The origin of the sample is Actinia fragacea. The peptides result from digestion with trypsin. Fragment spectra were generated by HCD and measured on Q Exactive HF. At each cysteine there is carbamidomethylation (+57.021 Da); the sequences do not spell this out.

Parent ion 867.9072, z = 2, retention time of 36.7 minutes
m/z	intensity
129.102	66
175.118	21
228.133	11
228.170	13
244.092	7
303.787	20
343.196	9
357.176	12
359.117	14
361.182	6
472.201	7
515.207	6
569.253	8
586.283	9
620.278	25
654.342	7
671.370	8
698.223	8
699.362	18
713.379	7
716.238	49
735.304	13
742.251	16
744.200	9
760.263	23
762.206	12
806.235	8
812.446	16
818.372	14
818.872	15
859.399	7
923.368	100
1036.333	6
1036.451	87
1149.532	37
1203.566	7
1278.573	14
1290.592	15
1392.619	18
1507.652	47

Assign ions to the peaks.
175.118 [y1 +R] | 361.182 [y3 +GE] | 620.278 [y5 +VC] | 735.304 [y6 +D] | 923.368 [y8 +GM] | 1036.451 [y9 +I] | 1149.532 [y10 +I] | 1278.573 [y11 +E] | 1392.619 [y12 +N] | 1507.652 [y13 +D] | 818.372 [y14++ +K] | 228.170 [b2 +VK] | 343.196 [b3 +D] | 586.283 [b5 +NE] | 699.362 [b6 +I] | 812.446 [b7 +I] | 569.253 [b5-NH3] | 671.370 [a6] | 859.399 [precursor-NH3++] | 244.092 [int(NE)] | 357.176 [int(NEI)] | 359.117 [int(DNE)] | 472.201 [int(DNEI)] | 818.872 [y14++ 13C]

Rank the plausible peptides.
VKDNEIIGMDVCGER [firm, 99%]